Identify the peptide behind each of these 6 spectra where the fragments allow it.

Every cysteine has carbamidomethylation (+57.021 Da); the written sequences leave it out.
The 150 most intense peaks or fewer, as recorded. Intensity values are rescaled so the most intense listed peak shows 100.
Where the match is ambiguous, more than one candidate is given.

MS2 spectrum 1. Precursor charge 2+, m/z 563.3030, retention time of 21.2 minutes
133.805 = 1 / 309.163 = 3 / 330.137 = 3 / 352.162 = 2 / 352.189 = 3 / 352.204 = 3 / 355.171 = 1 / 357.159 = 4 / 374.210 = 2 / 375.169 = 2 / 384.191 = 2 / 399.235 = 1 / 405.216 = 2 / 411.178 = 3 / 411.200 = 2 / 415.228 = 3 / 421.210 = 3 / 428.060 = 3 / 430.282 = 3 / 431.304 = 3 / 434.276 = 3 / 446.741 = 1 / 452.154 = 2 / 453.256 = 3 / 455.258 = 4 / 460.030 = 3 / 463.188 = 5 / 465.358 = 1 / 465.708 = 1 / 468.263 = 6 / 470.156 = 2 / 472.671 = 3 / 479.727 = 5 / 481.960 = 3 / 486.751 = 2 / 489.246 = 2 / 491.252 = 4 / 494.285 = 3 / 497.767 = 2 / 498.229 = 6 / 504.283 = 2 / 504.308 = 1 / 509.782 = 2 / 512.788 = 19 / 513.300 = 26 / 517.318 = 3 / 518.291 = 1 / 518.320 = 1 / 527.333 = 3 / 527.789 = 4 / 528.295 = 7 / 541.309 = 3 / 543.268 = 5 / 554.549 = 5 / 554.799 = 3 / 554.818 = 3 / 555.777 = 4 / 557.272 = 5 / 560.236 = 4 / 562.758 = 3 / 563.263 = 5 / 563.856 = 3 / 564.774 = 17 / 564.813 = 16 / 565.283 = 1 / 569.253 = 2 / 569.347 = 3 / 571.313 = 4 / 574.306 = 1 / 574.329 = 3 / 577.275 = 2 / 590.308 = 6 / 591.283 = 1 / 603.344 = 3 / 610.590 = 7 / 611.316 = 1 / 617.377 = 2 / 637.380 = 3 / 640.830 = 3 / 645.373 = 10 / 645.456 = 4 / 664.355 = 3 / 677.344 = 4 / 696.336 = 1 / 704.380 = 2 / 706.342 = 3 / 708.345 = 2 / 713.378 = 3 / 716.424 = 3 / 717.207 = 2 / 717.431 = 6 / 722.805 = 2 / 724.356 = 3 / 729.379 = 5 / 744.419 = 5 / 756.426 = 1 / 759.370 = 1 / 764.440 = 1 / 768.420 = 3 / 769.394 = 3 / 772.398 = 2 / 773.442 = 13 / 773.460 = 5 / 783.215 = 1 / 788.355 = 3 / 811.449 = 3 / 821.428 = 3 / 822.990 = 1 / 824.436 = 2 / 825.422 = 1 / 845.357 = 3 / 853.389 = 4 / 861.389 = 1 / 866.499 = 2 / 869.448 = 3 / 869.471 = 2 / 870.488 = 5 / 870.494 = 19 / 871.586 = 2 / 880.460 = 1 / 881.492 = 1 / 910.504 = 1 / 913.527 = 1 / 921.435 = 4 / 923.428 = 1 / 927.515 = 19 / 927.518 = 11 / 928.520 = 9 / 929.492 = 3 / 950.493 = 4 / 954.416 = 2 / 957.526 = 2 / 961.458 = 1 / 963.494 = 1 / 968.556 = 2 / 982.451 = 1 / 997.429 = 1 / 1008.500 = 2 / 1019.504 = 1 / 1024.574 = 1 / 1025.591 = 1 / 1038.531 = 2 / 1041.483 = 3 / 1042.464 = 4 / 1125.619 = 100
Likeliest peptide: TPGPGAQSALRA
Confidence: 90%
Chemical formula: C47H80N16O16
Error: -2.1 ppm
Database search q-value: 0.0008
Residues whose order the peaks leave open: A9-L10, R11-A12
Labelled peaks: 1125.619 precursor+, 512.788 y11++, 927.515 y10+, 773.442 y8+, 645.373 y6+, 928.520 y10+ M+1, 870.488 y9+, 455.258 y10-H2O++, 554.799 precursor-NH3++, 430.282 y4+, 716.424 y7+, 517.318 y5+, 509.782 b11-H2O++, 518.320 y5+ M+1, 880.460 b10+, 1024.574 y11+, 696.336 b8+

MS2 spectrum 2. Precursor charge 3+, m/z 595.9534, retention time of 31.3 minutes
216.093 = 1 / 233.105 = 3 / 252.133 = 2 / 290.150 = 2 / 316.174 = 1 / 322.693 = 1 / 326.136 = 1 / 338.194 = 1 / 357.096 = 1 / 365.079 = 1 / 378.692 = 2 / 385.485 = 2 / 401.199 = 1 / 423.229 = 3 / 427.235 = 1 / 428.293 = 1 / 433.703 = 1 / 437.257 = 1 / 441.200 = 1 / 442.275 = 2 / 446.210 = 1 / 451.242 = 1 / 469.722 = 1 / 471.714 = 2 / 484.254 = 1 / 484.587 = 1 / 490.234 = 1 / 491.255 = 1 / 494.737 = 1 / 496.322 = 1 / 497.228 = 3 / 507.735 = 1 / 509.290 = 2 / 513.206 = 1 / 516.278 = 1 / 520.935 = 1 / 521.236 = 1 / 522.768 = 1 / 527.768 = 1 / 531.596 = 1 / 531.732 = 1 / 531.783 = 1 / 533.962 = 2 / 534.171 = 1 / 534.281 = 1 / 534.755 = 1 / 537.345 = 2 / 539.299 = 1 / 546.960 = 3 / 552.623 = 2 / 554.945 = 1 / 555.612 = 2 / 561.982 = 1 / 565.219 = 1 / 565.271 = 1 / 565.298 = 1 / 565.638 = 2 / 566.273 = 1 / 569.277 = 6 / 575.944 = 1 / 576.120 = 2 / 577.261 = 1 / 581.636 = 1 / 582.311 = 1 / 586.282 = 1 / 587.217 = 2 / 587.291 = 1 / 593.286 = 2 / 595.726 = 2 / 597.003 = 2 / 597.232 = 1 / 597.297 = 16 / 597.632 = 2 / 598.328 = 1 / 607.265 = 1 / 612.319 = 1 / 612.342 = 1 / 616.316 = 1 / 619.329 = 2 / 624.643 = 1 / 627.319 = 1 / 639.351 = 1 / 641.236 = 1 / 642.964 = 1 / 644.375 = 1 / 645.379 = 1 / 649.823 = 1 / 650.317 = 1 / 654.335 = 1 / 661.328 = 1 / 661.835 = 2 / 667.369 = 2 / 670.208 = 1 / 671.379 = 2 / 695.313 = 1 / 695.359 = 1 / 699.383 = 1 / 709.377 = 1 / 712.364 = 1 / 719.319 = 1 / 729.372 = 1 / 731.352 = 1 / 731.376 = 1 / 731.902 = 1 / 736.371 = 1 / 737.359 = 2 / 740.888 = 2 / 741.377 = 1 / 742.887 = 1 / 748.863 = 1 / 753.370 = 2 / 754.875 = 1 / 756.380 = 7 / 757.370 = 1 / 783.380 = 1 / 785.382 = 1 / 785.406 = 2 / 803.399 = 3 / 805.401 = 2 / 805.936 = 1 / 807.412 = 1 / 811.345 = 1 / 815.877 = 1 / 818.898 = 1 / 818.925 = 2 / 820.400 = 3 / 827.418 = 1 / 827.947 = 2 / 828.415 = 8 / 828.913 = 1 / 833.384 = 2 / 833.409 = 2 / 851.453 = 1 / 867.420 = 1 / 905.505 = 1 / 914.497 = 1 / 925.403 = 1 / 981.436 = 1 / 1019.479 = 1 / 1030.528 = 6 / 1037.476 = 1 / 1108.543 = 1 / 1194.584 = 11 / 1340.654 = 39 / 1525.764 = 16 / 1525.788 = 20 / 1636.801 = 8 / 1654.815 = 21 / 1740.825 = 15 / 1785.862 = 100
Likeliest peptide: no peptide assigned

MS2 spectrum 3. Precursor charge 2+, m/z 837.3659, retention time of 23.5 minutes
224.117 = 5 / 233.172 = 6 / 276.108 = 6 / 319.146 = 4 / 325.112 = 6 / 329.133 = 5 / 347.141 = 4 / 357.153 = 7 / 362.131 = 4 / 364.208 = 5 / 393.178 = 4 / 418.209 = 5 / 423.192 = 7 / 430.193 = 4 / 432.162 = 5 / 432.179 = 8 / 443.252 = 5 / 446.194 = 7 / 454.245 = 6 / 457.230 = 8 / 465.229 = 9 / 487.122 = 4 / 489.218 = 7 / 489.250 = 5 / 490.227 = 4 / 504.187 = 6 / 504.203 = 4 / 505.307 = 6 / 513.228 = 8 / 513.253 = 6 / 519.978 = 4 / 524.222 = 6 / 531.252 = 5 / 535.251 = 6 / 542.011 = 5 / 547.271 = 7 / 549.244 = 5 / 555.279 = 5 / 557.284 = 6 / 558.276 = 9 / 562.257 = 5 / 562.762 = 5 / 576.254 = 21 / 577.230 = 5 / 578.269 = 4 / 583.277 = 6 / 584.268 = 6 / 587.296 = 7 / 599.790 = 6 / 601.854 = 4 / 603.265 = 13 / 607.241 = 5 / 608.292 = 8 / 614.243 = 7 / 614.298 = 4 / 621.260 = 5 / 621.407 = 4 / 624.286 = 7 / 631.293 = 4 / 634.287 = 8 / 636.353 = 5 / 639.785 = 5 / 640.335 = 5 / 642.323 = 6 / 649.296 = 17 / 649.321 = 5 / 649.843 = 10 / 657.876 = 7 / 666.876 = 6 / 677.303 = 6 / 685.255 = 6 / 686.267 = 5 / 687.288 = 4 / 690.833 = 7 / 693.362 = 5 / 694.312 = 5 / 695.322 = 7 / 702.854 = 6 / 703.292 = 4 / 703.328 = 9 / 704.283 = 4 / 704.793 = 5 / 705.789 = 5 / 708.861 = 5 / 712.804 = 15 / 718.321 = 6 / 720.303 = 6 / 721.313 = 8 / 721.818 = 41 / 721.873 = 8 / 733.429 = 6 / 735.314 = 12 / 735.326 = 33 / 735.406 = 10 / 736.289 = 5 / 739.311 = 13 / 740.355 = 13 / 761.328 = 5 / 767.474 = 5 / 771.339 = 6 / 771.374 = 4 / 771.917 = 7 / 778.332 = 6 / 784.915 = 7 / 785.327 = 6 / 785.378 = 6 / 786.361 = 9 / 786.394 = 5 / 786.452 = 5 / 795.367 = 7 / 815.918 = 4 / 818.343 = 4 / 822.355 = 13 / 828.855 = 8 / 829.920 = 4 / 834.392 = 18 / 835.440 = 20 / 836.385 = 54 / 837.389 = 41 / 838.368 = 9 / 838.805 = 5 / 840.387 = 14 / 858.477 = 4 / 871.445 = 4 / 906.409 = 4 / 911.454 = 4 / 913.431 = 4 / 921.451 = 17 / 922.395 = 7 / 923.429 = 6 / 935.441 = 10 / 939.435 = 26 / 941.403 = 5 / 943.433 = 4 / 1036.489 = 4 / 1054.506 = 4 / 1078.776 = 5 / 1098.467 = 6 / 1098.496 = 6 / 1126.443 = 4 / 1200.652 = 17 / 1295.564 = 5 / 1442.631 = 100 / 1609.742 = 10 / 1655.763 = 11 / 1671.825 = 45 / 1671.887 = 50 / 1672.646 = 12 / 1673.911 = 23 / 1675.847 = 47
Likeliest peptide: MGGTTQYTVNNQM(ox)VN
Confidence: 80%
Labelled peaks: 1442.631 b13+, 939.435 b9+, 576.254 b6+, 834.392 y7+, 739.311 b7+, 822.355 b8-H2O+, 735.314 y6+, 935.441 y8+, 721.313 b7-H2O+, 828.855 precursor-NH3++, 922.395 b9-NH3+, 357.153 internal-NNQ, 489.218 y4-H2O+, 1098.496 y9+, 1295.564 b12+, 329.133 b4-H2O+, 319.146 a4+, 347.141 b4+, 393.178 internal-TQY

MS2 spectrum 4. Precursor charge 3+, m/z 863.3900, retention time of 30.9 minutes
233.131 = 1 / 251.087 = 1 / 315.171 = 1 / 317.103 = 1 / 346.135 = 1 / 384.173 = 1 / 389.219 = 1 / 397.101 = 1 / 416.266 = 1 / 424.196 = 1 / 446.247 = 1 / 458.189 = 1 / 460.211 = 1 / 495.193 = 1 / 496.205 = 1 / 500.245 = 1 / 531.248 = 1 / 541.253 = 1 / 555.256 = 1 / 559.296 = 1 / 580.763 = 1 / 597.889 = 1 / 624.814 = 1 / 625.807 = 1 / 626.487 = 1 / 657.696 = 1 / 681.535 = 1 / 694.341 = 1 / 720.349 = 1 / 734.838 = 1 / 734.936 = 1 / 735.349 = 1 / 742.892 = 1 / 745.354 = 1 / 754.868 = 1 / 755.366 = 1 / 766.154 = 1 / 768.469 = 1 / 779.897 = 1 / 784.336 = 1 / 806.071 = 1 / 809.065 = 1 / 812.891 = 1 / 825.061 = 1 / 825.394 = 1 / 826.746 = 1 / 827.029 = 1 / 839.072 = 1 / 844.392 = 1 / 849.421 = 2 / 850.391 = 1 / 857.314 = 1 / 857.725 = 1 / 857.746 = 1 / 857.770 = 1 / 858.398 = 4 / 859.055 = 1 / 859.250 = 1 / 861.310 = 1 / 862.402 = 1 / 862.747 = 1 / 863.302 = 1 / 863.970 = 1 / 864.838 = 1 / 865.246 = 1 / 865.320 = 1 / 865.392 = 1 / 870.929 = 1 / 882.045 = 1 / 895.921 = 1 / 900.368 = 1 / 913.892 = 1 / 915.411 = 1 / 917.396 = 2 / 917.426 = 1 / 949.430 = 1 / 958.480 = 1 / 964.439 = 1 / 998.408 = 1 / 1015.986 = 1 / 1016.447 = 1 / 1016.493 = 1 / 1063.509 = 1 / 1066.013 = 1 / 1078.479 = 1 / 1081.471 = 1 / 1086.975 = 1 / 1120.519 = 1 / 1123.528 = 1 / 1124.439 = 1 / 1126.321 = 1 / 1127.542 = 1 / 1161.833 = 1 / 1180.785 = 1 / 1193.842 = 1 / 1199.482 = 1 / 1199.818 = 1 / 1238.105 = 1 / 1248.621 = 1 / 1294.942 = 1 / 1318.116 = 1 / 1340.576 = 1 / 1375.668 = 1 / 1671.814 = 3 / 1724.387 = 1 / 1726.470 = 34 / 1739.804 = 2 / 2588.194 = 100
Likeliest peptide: N(deam)GGIDTDKDYPYKGVDGTCDQIR
Confidence: 50%
Labelled peaks: 2588.194 precursor+, 1671.814 y14+, 1739.804 b16+, 917.396 b9+, 1120.519 y10+, 812.891 b15++, 755.366 y13++ M+1, 857.725 precursor-NH3+++, 825.394 y22+++ M+1, 458.189 b5+, 734.838 b13++, 416.266 y3+, 754.868 y13++, 964.439 y8+, 825.061 y22+++, 1063.509 y9+, 1123.528 y19++, 1086.975 b20++, 1066.013 y18++, 624.814 y11++, 949.430 b18++, 1248.621 y11+, 900.368 b9-NH3+, 1340.576 b12+

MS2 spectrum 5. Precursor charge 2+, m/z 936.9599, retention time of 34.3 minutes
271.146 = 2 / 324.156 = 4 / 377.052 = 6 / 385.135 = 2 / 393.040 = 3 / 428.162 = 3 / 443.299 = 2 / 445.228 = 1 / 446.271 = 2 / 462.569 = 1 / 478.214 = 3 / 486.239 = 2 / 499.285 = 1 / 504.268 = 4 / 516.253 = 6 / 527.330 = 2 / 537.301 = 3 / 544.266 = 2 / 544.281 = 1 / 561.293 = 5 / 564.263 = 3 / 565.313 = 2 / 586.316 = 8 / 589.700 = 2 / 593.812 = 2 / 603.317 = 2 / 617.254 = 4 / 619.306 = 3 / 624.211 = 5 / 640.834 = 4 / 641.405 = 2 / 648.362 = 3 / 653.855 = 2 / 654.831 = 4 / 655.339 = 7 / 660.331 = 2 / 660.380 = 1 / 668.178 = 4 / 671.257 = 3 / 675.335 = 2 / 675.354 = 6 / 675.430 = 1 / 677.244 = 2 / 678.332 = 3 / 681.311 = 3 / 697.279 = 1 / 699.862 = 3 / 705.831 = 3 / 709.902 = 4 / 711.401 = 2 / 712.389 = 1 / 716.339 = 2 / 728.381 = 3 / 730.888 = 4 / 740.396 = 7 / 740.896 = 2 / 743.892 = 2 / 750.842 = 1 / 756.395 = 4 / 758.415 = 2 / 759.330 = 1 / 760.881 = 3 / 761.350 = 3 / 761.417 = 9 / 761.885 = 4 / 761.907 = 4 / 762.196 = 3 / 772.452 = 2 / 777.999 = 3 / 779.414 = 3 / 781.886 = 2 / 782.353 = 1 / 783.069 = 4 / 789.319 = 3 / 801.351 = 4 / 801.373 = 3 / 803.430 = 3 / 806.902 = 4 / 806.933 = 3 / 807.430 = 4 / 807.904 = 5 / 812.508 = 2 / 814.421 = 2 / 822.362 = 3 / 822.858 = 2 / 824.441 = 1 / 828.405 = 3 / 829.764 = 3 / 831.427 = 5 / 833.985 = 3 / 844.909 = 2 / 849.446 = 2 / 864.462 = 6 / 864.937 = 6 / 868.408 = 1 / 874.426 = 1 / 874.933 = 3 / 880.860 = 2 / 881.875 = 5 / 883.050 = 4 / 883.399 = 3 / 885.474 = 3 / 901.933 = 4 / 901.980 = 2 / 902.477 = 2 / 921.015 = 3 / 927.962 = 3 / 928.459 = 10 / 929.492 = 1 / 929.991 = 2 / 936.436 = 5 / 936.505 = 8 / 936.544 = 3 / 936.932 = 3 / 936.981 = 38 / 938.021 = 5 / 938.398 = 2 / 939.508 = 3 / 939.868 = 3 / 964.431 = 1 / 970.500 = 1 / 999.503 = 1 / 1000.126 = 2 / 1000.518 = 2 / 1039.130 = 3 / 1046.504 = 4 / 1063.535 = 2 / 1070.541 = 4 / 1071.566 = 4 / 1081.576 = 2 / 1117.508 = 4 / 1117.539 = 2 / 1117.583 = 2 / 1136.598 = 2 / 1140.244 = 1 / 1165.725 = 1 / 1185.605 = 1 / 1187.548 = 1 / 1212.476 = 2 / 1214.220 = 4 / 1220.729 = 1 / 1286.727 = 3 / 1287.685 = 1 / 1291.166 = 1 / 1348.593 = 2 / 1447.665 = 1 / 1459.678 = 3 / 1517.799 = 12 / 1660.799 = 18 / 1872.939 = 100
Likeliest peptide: IVVNCGIGDAAQNDKGLE
Confidence: 40%
Labelled peaks: 1660.799 y16+, 928.459 b9+, 586.316 b5+, 561.293 y5+, 1117.508 y11+, 806.902 b16++, 756.395 b7+, 1070.541 b11+, 927.962 precursor-H2O++, 822.362 y16-NH3++, 822.858 y16-NH3++ M+1, 544.266 y5-NH3+, 446.271 y4+, 675.335 y6+, 1447.665 y14+, 874.426 y8+, 999.503 b10+

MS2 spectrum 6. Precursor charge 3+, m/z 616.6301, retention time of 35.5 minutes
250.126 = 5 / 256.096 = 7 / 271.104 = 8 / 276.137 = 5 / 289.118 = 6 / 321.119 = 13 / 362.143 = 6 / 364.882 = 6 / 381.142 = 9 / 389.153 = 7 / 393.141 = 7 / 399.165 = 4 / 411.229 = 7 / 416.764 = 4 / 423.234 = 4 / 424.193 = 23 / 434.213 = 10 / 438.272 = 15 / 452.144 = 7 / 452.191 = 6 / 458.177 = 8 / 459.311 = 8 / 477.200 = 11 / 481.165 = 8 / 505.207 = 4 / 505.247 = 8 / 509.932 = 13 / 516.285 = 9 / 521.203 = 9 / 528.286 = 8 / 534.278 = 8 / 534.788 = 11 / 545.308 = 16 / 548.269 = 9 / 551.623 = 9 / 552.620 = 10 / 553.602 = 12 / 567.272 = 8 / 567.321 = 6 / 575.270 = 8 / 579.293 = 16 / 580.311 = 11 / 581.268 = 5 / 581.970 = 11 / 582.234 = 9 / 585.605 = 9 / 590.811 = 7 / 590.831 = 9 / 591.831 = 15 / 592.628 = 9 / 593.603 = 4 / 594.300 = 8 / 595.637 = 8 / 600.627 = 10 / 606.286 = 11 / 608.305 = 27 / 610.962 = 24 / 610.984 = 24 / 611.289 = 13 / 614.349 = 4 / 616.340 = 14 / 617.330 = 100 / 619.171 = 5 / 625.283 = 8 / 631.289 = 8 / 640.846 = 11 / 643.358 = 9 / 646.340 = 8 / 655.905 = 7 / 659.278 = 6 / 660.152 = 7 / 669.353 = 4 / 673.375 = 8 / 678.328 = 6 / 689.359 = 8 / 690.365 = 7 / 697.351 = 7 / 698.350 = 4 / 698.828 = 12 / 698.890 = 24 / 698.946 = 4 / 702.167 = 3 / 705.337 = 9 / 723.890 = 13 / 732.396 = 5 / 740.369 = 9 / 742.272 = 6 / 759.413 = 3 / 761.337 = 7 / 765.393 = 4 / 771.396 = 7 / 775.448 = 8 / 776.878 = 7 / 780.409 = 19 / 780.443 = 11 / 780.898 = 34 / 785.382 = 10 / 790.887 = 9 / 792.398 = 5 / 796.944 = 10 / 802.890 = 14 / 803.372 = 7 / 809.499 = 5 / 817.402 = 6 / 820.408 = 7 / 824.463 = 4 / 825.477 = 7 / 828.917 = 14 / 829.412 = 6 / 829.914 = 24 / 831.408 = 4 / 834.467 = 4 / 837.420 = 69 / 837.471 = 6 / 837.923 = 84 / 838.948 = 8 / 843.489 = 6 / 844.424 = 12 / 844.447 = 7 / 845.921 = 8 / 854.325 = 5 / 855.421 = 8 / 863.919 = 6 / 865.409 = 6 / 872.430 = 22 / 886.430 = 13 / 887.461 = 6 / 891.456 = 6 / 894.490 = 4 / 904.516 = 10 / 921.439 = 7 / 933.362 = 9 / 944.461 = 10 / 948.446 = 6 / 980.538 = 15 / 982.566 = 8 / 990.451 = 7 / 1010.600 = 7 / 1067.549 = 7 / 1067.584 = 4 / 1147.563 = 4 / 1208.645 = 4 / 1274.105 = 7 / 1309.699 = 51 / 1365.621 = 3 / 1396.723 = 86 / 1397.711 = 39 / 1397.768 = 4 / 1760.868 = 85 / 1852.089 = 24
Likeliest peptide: SSNYSELSHLYEKYK
Confidence: 99%
Chemical formula: C83H122N20O28
Error: -2.9 ppm
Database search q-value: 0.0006
Residues whose order the peaks leave open: H9-Y11, K13-K15
Labelled peaks: 1396.723 y11+, 1760.868 y14+, 837.923 y13++ M+1, 837.420 y13++, 1309.699 y10+, 610.962 precursor-NH3+++, 872.430 y14-NH3++, 780.409 y12++, 980.538 y7+, 438.272 y3+, 828.917 y13-NH3++, 521.203 b5-H2O+, 590.831 y9++, 646.340 y10-H2O++, 534.278 y8++, 271.104 b3-H2O+, 761.337 b13-NH3++, 771.396 y12-H2O++, 1067.549 y8+, 289.118 b3+, 452.191 b4+, 829.412 y13-NH3++ M+1, 567.321 y4+

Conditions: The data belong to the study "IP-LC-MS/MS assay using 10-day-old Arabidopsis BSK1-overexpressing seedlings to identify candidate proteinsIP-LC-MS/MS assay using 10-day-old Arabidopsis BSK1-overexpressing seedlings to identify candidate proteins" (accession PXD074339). The sample derives from Arabidopsis thaliana. Sample details: material: seedlings; time: 10 days; extract: anti-GFP immunoprecipitation. Protease: trypsin. Mass spectrometer: timsTOF Pro. Fragmentation method: CID.